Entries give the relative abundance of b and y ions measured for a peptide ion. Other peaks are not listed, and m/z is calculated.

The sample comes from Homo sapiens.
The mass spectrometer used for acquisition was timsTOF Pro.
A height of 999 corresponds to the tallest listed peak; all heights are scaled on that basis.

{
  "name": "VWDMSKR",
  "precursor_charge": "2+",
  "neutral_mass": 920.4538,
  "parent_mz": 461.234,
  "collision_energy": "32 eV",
  "peaks": [[390.25, 359, "y3"], [401.18, 414, "b3"], [521.29, 999, "y4"], [532.22, 546, "b4"], [636.31, 578, "y5"], [822.39, 695, "y6"]]
}

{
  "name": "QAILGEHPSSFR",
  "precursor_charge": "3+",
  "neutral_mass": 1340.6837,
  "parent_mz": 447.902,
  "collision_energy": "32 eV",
  "peaks": [[322.19, 738, "y2"], [409.22, 999, "y3"], [496.25, 491, "y4"], [593.30, 833, "y5"], [730.36, 579, "y6"], [859.41, 738, "y7"]]
}

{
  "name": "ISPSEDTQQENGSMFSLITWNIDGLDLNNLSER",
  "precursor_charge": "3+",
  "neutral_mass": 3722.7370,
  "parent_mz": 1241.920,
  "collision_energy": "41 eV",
  "peaks": [[304.16, 880, "y2"], [391.19, 694, "y3"], [504.28, 677, "y4"], [618.32, 660, "y5"], [629.28, 508, "b6"], [679.85, 999, "y12^2+"], [732.36, 517, "y6"], [845.45, 372, "y7"], [858.38, 500, "b8"], [880.43, 821, "y15^2+"], [936.98, 533, "y16^2+"], [960.47, 491, "y8"], [986.44, 372, "b9"], [1110.57, 398, "y19^2+"], [1130.58, 948, "y10"], [1245.61, 694, "y11"], [1472.73, 550, "y13"], [1497.72, 923, "y26^2+"]]
}

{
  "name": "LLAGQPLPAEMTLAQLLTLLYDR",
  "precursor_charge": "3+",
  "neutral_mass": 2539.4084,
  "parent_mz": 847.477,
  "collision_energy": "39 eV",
  "peaks": [[453.21, 759, "y3"], [483.29, 999, "b5"], [580.35, 453, "b6"], [693.43, 825, "b7"], [780.43, 852, "y6"], [893.51, 453, "y7"], [990.56, 679, "b10"], [1121.60, 453, "b11"]]
}

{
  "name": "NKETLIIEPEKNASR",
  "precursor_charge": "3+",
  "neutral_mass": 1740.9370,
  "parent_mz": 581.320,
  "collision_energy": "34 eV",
  "peaks": [[333.19, 145, "y3"], [372.19, 358, "b3"], [401.21, 798, "y7^2+"], [447.23, 892, "y4"], [519.80, 760, "b9^2+"], [575.33, 264, "y5"], [685.89, 459, "y12^2+"], [699.40, 308, "b6"], [704.37, 276, "y6"], [750.41, 999, "y13^2+"], [784.42, 383, "b14^2+"], [801.42, 936, "y7"], [812.49, 390, "b7"], [814.45, 616, "y14^2+"], [930.46, 597, "y8"], [1043.55, 572, "y9"], [1370.76, 170, "y12"]]
}

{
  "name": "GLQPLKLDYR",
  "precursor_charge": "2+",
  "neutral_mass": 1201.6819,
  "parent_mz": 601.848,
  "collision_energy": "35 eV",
  "peaks": [[338.18, 736, "y2"], [566.29, 714, "y4"], [694.39, 867, "y5"], [807.47, 417, "y6"], [904.53, 626, "y7"], [1032.58, 999, "y8"]]
}

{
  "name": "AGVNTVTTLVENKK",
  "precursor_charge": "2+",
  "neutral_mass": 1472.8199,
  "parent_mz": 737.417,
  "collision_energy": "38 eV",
  "peaks": [[275.21, 217, "y2"], [342.18, 741, "b4"], [389.25, 443, "y3"], [443.22, 999, "b5"], [518.29, 312, "y4"], [542.29, 809, "b6"], [617.36, 321, "y5"], [643.34, 226, "b7"], [730.45, 398, "y6"], [744.39, 411, "b8"], [831.49, 502, "y7"], [857.47, 285, "b9"], [932.54, 750, "y8"], [956.54, 384, "b10"], [1031.61, 579, "y9"], [1085.58, 131, "b11"], [1132.66, 922, "y10"], [1246.70, 384, "y11"]]
}

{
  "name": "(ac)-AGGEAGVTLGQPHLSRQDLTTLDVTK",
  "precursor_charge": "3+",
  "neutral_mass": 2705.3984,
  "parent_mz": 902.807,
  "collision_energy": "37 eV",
  "peaks": [[347.23, 318, "y3"], [357.14, 380, "b4"], [428.18, 999, "b5"], [485.20, 541, "b6"], [584.27, 486, "b7"], [645.36, 285, "y11^2+"], [685.32, 352, "b8"], [798.40, 352, "b9"], [862.47, 430, "y15^2+"], [926.50, 469, "y16^2+"], [955.01, 486, "y17^2+"], [1011.55, 491, "y18^2+"], [1062.08, 385, "y19^2+"], [1111.61, 508, "y20^2+"], [1140.12, 385, "y21^2+"], [1175.64, 290, "y22^2+"], [1180.60, 329, "b23^2+"], [1280.65, 692, "b25^2+"], [1489.82, 128, "y13"]]
}

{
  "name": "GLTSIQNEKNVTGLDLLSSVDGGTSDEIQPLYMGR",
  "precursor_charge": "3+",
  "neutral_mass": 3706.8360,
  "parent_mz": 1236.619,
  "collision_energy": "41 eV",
  "peaks": [[363.18, 999, "y3"], [526.24, 495, "y4"], [714.38, 393, "b7"], [736.38, 470, "y6"], [898.99, 819, "b17^2+"], [977.52, 572, "y8"], [1106.57, 384, "y9"], [1200.62, 487, "b24^2+"], [1221.59, 572, "y10"], [1455.78, 341, "b14"]]
}

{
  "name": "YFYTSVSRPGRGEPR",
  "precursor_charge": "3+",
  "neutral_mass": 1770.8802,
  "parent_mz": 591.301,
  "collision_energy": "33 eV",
  "peaks": [[272.17, 545, "y2"], [555.81, 539, "y10^2+"], [649.85, 623, "y12^2+"], [731.38, 999, "y13^2+"], [750.87, 482, "b13^2+"], [804.92, 397, "y14^2+"]]
}

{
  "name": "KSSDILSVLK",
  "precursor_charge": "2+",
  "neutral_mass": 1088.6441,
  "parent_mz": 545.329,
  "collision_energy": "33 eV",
  "peaks": [[359.27, 999, "y3"], [418.19, 685, "b4"], [446.30, 656, "y4"], [531.28, 715, "b5"], [559.38, 576, "y5"], [644.36, 262, "b6"], [672.47, 547, "y6"], [731.39, 569, "b7"], [787.49, 379, "y7"], [830.46, 314, "b8"], [874.52, 620, "y8"], [943.55, 328, "b9"], [961.56, 489, "y9"]]
}

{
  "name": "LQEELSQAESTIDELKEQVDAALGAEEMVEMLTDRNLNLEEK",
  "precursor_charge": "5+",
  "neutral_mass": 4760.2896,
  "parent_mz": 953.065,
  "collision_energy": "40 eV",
  "peaks": [[371.19, 999, "b3"], [613.32, 508, "b5"], [616.32, 590, "y10^2+"], [745.41, 549, "y6"], [802.90, 893, "y13^2+"], [828.41, 508, "b7"], [899.45, 385, "b8"], [972.48, 647, "b17^2+"], [1028.49, 229, "b9"], [1036.51, 491, "b18^2+"], [1047.00, 205, "y17^2+"], [1082.52, 360, "y18^2+"], [1111.03, 540, "y19^2+"], [1167.57, 393, "y20^2+"], [1203.09, 737, "y21^2+"], [1214.59, 655, "b22^2+"], [1296.12, 614, "y23^2+"]]
}

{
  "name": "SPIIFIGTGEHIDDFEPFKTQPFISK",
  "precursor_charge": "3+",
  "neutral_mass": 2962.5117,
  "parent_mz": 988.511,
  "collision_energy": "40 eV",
  "peaks": [[298.18, 376, "b3"], [411.26, 702, "b4"], [558.33, 427, "b5"], [596.84, 883, "y10^2+"], [671.41, 999, "b6"], [734.90, 637, "y12^2+"], [820.46, 72, "y7"], [829.48, 355, "b8"], [886.43, 760, "b16^2+"], [948.55, 65, "y8"], [974.99, 919, "y16^2+"], [1015.55, 391, "b10"], [1068.03, 615, "y18^2+"], [1118.55, 239, "y19^2+"], [1147.06, 746, "y20^2+"], [1152.60, 210, "b11"], [1192.67, 348, "y10"], [1203.60, 594, "y21^2+"], [1277.14, 500, "y22^2+"], [1333.68, 579, "y23^2+"]]
}